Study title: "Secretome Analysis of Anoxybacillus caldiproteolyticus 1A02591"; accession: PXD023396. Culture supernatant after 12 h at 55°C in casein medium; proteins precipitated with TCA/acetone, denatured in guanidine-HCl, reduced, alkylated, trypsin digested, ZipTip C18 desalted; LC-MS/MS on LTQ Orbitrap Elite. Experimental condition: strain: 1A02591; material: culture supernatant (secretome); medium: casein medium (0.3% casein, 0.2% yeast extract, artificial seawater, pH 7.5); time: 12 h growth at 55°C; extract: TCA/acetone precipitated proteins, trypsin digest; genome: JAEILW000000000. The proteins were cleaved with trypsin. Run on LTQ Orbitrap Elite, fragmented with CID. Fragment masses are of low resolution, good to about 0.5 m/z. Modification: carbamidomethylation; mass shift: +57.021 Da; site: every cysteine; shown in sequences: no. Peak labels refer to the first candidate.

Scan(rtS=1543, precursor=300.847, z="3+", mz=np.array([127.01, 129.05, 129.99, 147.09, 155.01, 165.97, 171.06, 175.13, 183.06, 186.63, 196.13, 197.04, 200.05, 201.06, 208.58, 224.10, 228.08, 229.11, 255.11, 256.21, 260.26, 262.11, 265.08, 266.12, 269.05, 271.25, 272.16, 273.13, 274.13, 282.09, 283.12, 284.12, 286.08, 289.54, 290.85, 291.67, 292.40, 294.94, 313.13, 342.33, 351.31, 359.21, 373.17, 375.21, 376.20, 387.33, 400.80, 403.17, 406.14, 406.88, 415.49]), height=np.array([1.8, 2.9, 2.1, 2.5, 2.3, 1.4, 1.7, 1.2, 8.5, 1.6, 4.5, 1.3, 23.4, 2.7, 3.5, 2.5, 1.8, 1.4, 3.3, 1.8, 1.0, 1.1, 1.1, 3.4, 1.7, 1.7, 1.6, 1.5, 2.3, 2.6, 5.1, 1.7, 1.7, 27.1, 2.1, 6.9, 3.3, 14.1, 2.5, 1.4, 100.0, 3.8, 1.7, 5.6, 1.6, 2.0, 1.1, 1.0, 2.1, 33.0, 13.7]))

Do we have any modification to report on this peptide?
Modifications to report: none.

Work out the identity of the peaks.
147.09 y1 +K, 351.31 y6++, 415.49 y7++ +Q, 200.05 b2 +AQ, 313.13 b3 +L, 183.06 b2-NH3

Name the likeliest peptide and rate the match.
1. AQLGDRLK (99%)

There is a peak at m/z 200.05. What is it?
m/z 200.05 is identified as b2, representing the first 2 residues (AQ), charge 1+.